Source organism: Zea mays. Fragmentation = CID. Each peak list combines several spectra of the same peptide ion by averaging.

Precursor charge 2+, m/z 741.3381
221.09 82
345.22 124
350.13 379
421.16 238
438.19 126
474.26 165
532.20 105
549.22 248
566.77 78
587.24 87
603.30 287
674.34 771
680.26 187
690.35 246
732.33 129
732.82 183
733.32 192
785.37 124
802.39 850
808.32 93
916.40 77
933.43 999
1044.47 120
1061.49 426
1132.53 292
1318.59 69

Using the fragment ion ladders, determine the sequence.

The precursor ion (m/z 741.3381, charge 2+) has a neutral mass of 1480.662 Da.

Start at 19.018 (water plus a proton) and follow the y series from the C-terminus:
y ion 345.22: +326.20 = an unread stretch
y ion 474.26: +129.04 = E
y ion 603.30: +129.04 = E
y ion 674.34: +71.04 = A
y ion 802.39: +128.05 = Q
y ion 933.43: +131.04 = M
y ion 1061.49: +128.06 = Q
y ion 1132.53: +71.04 = A
y ion 1318.59: +186.06 = tentatively W, or A + D, or E + G, order unknown
End of the y ladder to MH+: 163.08 = Y

b fragments, read from the N-terminus, starting with one proton (1.007):
b2 221.09: +220.08 = tentatively G + Y, order unknown
b3 350.13: +129.04 = E
b4 421.16: +71.03 = A
b5 549.22: +128.06 = Q
b6 680.26: +131.04 = M
b7 808.32: +128.06 = Q

Between the cleavages of b 221.09 and y 1318.59, by the precursor mass: 57.00 = G

Together the steps give YGEAQMQAEE(326.20 Da), with each open stretch written as its mass.

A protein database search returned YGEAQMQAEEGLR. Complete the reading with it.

Gap 326.20 -> GLR (326.207)
Its calculated mass is 1480.662 Da, and the precursor gives 1480.662.

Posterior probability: 0.99
Matched peaks: b2 (221.09), y3 (345.22), b3 (350.13), b4 (421.16), y4 (474.26), b5-NH3 (532.20), b5 (549.22), y10^2 (566.77), y5 (603.30), y6 (674.34), b6 (680.26), parent-H2O^2 (732.33), parent-NH3^2 (732.82), parent-NH3^2 isotope (733.32), y7-NH3 (785.37), y7 (802.39), b7 (808.32), y8-NH3 (916.40), y8 (933.43), y9-NH3 (1044.47), y9 (1061.49), y10 (1132.53), y12 (1318.59)